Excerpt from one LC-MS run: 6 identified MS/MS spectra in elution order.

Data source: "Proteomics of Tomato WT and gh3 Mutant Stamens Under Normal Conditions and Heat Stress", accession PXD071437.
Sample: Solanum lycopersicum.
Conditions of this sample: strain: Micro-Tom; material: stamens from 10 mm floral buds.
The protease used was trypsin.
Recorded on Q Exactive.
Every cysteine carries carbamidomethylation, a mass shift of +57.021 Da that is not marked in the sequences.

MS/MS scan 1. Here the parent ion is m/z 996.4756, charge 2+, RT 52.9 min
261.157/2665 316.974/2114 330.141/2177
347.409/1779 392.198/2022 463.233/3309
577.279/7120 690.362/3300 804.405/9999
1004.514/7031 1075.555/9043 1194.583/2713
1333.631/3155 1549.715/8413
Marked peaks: y2 at 261.157, y3 at 392.198, y4 at 463.233, y5 at 577.279, y6 at 690.362, y7 at 804.405, y9 at 1004.514, y10 at 1075.555, y12 at 1333.631, y14 at 1549.715, int(SGGQ) at 330.141
Plausible peptides:
1. LSGGQSEEEATVNLNAMNK [0.90]
Formula: C80H134N24O33S
Share of listed intensity explained: 90%
Cleavages seen: 10 of 18
Observed mass: 1990.937 Da
Termini: one end was not made by the enzyme
Residues the ladder does not order: L1-Q5, S6-E7, T11-V12, N18-K19

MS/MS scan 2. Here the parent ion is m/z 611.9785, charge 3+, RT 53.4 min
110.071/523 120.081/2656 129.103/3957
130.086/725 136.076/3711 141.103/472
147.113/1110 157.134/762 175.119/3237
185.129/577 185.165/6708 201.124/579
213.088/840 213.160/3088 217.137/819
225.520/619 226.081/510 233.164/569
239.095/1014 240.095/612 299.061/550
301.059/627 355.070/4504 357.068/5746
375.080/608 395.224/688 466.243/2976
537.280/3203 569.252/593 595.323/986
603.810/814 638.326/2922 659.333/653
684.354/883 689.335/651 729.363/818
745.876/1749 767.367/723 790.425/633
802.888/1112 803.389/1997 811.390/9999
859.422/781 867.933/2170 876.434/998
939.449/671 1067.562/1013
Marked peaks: y1 at 175.119, y4 at 466.243, y5 at 537.280, y6 at 638.326, y7 at 767.367, y13 2+ at 689.335, y14 2+ at 745.876, y15 2+ at 811.390, y16 2+ at 867.933, b2 at 213.160, b10 at 1067.562, y15-NH3 2+ at 802.888, y16-NH3 2+ at 859.422, a2 at 185.165, imm Y at 136.076, y15-NH3 2+ M+1 at 803.389
Plausible peptides:
1. VLMLRPADGNETAGAYR [0.99]
Formula: C78H128N24O25S
Share of listed intensity explained: 56%
Cleavages seen: 9 of 16
Protein: transketolase (LOC101265735, A0A3Q7HEZ3)
Observed mass: 1832.914 Da
Termini: one end was not made by the enzyme
Residues the ladder does not order: R5-N10, G14-Y16

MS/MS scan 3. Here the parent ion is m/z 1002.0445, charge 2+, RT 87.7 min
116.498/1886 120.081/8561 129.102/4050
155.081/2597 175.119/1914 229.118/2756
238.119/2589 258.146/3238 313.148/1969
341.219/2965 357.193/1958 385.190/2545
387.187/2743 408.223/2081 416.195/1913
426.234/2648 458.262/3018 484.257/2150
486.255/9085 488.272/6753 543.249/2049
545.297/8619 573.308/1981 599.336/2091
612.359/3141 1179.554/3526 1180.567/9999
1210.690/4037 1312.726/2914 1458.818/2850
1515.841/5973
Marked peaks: y5 at 488.272, y6 at 545.297, b2 at 229.118, b4 at 387.187, b5 at 486.255, b6 at 599.336, b12 at 1210.690, b14 at 1458.818, b15 at 1515.841, a5 at 458.262, int(PG) at 155.081, int(TGV) at 258.146, int(GPTG) at 313.148, int(PGMV) at 385.190, int(PGMVV) at 484.257, imm F at 120.081
Plausible peptides:
1. VETGVIKPGMVVTFGPTGLT [0.90]
Formula: C91H151N21O27S
Share of listed intensity explained: 60%
Cleavages seen: 7 of 19
Observed mass: 2002.074 Da
Termini: one end was not made by the enzyme
Residues the ladder does not order: V1-E2, T3-G4, K7-V12, T13-F14, P16-T20

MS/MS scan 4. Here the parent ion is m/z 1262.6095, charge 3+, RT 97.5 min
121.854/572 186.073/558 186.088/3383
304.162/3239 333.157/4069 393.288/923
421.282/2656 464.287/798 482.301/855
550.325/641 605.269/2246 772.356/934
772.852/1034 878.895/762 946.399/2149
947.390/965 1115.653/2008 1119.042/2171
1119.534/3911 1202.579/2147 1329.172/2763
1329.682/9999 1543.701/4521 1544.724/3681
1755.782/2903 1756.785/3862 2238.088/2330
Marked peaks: y2 at 304.162, y4 at 605.269, y7 at 946.399, y9 at 1202.579, y12 at 1543.701, y12 2+ at 772.356, y14 at 1755.782, y19 2+ at 1119.042, y23 2+ at 1329.172, b2 at 186.088, b3 at 333.157, int(PPLI) at 421.282, int(PAVTI) at 482.301, y12 2+ M+1 at 772.852, y19 2+ M+1 at 1119.534, y23 2+ M+1 at 1329.682, y14 M+1 at 1756.785
Plausible peptides:
1. ANFLSSDDFEPPLIPAVTIPDPEDKKPEDWDER as its M+3 isotope [0.90]
Formula: C170H252N40O58
Share of listed intensity explained: 80%
Cleavages seen: 10 of 32
Observed mass: 3784.807 Da (M+3 peak)
Residues the ladder does not order: A1-N2, L4-E10, P11-I14, P15-I19, P20-D21, P22-D24, P27-D29, W30-D31, E32-R33

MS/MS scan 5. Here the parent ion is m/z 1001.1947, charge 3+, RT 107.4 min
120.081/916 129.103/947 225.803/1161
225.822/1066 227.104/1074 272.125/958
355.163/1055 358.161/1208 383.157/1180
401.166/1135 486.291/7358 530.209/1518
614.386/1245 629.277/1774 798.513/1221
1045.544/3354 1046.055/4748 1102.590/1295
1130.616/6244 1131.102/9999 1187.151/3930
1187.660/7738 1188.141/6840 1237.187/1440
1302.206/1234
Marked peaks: y4 at 486.291, y5 at 614.386, y7 at 798.513, y19 2+ at 1045.544, y21 2+ at 1130.616, y22 2+ at 1187.151, b3 at 272.125, b4 at 401.166, b5 at 530.209, b6 at 629.277, y1-H2O at 129.103, b4-H2O at 383.157, int(PE) at 227.104, int(VEE) at 358.161, y19 2+ M+1 at 1046.055, y22 2+ M+1 at 1187.660
Plausible peptides:
1. N(+0.98)GVEEVLGLGALSDYEKEGLEALKPELK [0.85]
2. something else [0.15]
Formula: C133H217N31O47
Share of listed intensity explained: 65%
Cleavages seen: 9 of 27
Protein: malate dehydrogenase (A0A3Q7J519)
Observed mass: 3000.562 Da
Residues the ladder does not order: N1-V3, G8-L9, G10-E21, A22-L23, P25-K28

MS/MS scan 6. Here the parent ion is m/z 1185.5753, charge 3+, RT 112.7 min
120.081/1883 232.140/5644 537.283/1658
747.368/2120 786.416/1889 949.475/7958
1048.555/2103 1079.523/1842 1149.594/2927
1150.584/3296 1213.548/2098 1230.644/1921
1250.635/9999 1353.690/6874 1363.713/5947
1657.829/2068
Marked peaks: y2 at 232.140, y6 at 747.368, y8 at 949.475, y9 at 1048.555, y10 at 1149.594, y11 at 1250.635, y12 at 1363.713, y14 at 1657.829, b11 at 1079.523, b12 at 1150.584, imm F at 120.081
Plausible peptides:
1. HTGPGLLSMANAGSDTNGSQFFITTVTTTWLDGR as its M+1 isotope [0.85]
2. HTGPGLLSMANAGSDTN(+0.98)GSQFFITTVTTTWLDGR [0.05]
Either deamidation, or the instrument picked a heavier isotope.
Formula: C154H237N43O52S
Share of listed intensity explained: 76%
Cleavages seen: 10 of 33
Protein: Peptidyl-prolyl cis-trans isomerase (A0A3Q7H1T0)
Observed mass: 3553.704 Da (M+1 peak)
Residues the ladder does not order: H1-N11, G13-Q20, T29-D32, G33-R34